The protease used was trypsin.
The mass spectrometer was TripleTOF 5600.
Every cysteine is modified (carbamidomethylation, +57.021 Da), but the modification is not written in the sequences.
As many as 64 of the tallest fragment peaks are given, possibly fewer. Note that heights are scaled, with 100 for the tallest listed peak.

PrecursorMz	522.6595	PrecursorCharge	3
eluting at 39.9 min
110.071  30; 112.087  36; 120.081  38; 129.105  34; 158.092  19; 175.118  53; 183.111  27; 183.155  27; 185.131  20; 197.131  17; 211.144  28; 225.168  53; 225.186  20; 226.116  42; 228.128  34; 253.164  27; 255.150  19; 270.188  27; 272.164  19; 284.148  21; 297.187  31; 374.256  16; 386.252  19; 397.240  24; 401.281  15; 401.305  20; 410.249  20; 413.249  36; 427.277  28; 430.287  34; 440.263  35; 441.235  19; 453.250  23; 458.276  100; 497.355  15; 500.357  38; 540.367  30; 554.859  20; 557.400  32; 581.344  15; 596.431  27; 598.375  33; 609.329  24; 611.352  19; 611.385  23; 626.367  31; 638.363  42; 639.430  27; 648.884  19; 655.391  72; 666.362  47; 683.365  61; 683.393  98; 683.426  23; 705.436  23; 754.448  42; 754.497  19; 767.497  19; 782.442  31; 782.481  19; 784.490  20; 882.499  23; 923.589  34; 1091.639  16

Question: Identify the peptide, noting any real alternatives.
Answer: RLSTPAGVQVILRR, firm, 99%

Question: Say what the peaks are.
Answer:
* 175.118 = y(1)
* 554.859 = y(10)^2
* 648.884 = y(12)^2
* 705.436 = y(13)^2
* 270.188 = b(2)
* 458.276 = b(4)
* 626.367 = b(6)
* 683.393 = b(7)
* 782.442 = b(8)
* 158.092 = y(1)-NH3
* 427.277 = y(3)-NH3
* 540.367 = y(4)-NH3
* 639.430 = y(5)-NH3
* 767.497 = y(6)-NH3
* 923.589 = y(8)-NH3
* 253.164 = b(2)-NH3
* 440.263 = b(4)-H2O
* 609.329 = b(6)-NH3
* 666.362 = b(7)-NH3
* 655.391 = a(7)
* 453.250 = int PAGVQ
* 112.087 = immonium R-NH3

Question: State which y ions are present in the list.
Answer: y1, y10, y12 and y13.

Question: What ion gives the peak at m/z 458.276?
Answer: The peak at m/z 458.276 is assigned to b(4), which represents the first 4 residues (RLST), charge 1+.